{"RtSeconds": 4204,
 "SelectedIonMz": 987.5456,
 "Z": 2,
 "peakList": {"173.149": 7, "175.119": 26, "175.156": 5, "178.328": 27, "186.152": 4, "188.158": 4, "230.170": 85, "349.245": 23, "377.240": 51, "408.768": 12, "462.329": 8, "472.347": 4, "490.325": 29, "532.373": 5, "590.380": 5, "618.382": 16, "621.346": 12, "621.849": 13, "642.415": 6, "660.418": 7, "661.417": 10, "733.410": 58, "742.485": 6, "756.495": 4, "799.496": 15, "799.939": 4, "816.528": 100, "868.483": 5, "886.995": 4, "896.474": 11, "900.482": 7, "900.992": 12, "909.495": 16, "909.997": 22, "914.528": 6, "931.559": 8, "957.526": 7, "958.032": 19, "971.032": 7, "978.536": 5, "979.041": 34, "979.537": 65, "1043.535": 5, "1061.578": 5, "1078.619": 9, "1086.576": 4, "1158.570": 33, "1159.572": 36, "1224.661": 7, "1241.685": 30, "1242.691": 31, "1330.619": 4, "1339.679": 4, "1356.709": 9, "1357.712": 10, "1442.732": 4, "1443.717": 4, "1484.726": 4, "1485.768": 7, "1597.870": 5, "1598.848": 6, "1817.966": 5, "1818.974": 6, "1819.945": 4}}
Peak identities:
- 175.119: y_1
- 532.373: y_2
- 816.528: y_5
- 931.559: y_6
- 1078.619: y_7
- 1241.685: y_8
- 621.346: y_8(2+)
- 1356.709: y_9
- 1597.870: y_11
- 377.240: b_1
- 490.325: b_2
- 618.382: b_3
- 733.410: b_4
- 896.474: b_5
- 1043.535: b_6
- 1158.570: b_7
- 1442.732: b_10
- 900.482: b_11(2+)
- 742.485: y_4-NH3
- 799.496: y_5-NH3
- 914.528: y_6-NH3
- 1061.578: y_7-NH3
- 1224.661: y_8-NH3
- 1339.679: y_9-NH3
- 349.245: a_1
- 462.329: a_2
- 590.380: a_3
- 868.483: a_5
- 978.536: precursor-H2O(2+)
- 979.041: precursor-NH3(2+)
- 642.415: int. GNLK[TMT6plex]
- 230.170: intact tag
- 621.849: y_8(2+) iso1
- 900.992: b_11(2+) iso1
- 979.537: precursor-NH3(2+) iso1
- 1159.572: b_7 iso1
- 1242.691: y_8 iso1
- 1357.712: y_9 iso1
Peptide call: [TMT6plex]-FLQDYFDGNLK[TMT6plex]R
Match confidence: confident, 99%
Monoisotopic mass: 1973.0776 Da | Precursor mass error: -0.5 ppm | Intensity explained: 79% | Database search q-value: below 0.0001 | Protein match: Protein disulfide-isomerase A3 (PDIA3, P30101) | Organism: Homo sapiens | Measured neutral mass: 1973.077 Da

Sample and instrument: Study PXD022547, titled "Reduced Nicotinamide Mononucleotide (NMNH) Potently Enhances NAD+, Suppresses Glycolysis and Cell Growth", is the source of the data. The sample was obtained from Homo sapiens. The sample: material: cultured cells. Enzymatic digestion was performed using trypsin. Fragmentation was carried out by HCD, with Orbitrap Fusion Lumos as the instrument.